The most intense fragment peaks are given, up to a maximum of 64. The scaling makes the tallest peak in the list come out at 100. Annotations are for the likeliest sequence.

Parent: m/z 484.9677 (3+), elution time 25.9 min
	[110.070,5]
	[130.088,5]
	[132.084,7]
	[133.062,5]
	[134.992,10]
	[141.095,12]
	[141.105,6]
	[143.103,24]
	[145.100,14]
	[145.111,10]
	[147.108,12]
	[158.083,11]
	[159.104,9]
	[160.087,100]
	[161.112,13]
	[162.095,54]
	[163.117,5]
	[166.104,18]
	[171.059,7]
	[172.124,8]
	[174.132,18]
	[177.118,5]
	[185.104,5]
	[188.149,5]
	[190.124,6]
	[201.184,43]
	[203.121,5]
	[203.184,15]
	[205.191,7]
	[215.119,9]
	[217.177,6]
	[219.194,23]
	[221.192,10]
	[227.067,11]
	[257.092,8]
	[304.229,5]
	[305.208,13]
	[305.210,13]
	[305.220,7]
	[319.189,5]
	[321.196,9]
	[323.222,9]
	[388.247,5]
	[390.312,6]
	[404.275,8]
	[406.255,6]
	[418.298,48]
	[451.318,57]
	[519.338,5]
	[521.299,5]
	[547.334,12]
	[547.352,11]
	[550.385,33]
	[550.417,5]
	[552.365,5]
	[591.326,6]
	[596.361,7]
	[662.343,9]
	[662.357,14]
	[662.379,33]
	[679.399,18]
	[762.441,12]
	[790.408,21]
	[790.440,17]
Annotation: 451.318 (y1) | 550.385 (y2) | 418.298 (b1) | 547.334 (b2) | 662.357 (b3) | 790.440 (b4) | 519.338 (a2) | 305.210 (intact tag)
ID: [iTRAQ8plex]-IEDQIVK[iTRAQ8plex]
Confidence: strong
Other possibilities: [iTRAQ8plex]-LEDQIVK[iTRAQ8plex] [very weak]
Mass alone cannot separate the I and L versions.
Mods: an iTRAQ 8-plex tag on the N-terminus and an iTRAQ 8-plex tag on K7 | Monoisotopic mass: 1451.8809 Da | Matched intensity: 22% | Cleavages seen: 6 of 6 | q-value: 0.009

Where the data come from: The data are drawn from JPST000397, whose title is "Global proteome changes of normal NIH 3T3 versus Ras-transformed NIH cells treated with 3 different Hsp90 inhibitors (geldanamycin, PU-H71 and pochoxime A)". The sample was prepared from Mus musculus. Sample conditions: material: cultured fibroblast cells; time: 24 h treatment; medium: DMEM with 10% fetal bovine serum; mixed in run: normal NIH-3T3 and Ras-transformed NIH-3T3 cells treated with vehicle (DMSO), geldanamycin, PU-H71 or pochoxime A. For digestion, trypsin was used. The experiment used TripleTOF 5600 as its mass spectrometer.